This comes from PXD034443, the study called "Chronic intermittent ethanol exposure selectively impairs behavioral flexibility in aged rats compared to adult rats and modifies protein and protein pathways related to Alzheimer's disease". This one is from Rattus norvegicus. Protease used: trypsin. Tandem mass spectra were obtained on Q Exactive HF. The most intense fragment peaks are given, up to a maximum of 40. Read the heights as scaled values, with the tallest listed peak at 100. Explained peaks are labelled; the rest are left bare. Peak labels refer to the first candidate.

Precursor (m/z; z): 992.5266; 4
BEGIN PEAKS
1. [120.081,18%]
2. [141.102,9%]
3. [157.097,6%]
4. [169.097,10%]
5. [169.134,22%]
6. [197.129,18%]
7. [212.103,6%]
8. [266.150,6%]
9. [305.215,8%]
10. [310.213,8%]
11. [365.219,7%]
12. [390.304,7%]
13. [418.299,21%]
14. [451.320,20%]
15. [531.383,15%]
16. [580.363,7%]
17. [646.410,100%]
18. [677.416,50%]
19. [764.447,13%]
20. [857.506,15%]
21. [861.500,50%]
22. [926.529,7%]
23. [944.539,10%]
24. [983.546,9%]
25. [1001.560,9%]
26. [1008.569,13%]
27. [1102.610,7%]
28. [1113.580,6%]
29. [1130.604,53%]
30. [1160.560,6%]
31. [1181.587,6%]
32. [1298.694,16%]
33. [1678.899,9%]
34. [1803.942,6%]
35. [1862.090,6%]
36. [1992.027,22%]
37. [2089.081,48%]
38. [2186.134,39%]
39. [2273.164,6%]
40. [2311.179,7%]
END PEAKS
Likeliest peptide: no reliable match